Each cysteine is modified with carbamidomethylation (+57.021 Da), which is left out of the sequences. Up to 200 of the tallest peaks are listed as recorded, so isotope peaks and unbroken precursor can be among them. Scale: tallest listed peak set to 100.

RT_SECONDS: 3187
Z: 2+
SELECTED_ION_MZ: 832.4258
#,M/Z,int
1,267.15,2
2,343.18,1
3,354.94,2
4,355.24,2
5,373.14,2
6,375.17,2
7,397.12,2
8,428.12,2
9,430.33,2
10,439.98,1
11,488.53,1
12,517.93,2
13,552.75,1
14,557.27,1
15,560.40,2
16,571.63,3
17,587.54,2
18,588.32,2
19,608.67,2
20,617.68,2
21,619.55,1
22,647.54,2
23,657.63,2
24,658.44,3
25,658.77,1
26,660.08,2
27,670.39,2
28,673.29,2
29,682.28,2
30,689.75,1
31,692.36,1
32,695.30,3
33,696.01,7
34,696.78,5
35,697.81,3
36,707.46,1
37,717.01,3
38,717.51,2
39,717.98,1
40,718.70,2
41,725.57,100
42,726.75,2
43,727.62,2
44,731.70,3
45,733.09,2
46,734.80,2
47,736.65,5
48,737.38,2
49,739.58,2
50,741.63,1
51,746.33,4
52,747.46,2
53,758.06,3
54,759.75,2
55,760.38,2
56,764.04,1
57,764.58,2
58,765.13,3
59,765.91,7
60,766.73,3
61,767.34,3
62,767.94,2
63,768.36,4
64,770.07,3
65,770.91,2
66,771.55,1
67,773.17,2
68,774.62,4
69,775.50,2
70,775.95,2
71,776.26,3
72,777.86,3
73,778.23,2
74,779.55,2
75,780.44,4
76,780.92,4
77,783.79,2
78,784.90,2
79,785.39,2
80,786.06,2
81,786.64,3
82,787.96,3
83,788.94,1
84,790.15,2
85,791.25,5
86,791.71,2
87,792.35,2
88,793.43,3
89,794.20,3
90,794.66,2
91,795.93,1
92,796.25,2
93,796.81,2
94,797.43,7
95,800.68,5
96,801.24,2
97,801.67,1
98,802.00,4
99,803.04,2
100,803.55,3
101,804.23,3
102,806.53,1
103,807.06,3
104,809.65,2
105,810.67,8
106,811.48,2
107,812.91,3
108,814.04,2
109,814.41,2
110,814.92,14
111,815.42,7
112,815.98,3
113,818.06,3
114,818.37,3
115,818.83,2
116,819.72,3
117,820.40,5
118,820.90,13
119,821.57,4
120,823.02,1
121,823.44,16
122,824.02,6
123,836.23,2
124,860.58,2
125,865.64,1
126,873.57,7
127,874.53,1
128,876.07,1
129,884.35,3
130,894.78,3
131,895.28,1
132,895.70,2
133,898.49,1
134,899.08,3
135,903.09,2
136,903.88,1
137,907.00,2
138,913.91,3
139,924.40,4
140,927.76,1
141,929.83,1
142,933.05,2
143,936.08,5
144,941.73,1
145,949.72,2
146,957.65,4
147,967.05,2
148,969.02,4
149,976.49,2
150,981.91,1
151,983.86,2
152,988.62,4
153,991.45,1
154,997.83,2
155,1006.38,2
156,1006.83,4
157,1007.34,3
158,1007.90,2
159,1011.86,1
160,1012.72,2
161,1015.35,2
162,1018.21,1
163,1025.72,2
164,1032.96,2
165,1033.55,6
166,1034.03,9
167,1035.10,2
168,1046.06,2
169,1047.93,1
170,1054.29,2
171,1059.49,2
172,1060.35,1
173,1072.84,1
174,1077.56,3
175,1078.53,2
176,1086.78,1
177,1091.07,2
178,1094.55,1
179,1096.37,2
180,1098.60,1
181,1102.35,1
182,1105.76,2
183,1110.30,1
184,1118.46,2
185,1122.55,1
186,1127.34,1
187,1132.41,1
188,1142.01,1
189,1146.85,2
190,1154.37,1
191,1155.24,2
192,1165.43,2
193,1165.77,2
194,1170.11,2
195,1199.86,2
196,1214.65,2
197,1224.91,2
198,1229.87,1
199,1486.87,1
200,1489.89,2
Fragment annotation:
| m/z | ion |
|---|---|
| 658.44 | y6 |
| 725.57 | y13^2+ |
| 786.64 | y7 |
| 823.44 | p-H2O^2+ |
| 873.57 | y8 |
| 874.53 | y8 isotope |
| 988.62 | b9-H2O |
| 1077.56 | y10 |
| 1078.53 | y10 isotope |
Candidate peptides:
#1 LTPQFGFSQSPIGER (prob. 95%)
PTMs: none
Elemental formula: C75H114N20O23
Observed mass: 1662.837 Da

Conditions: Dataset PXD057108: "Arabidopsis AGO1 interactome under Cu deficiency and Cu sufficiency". Sample species: Arabidopsis thaliana. The study searches for proteins interacting with ARGONAUTE 1 (AGO1) in Arabidopsis seedlings grown under copper deficiency or copper sufficiency. Twin-Strep-tagged AGO1 complexes from independent transgenic lines were affinity purified and identified by tandem MS, with a TST-GFP line as a control for nonspecific binding. Sample conditions: strain: Col-0; material: seedlings; time: 12 days growth; extract: Strep-Tactin affinity purification of TST-AGO1 complexes. Proteins were subjected to digestion with trypsin. Data were collected with CID fragmentation on Orbitrap Fusion. Fragment m/z values are accurate only to about 0.5.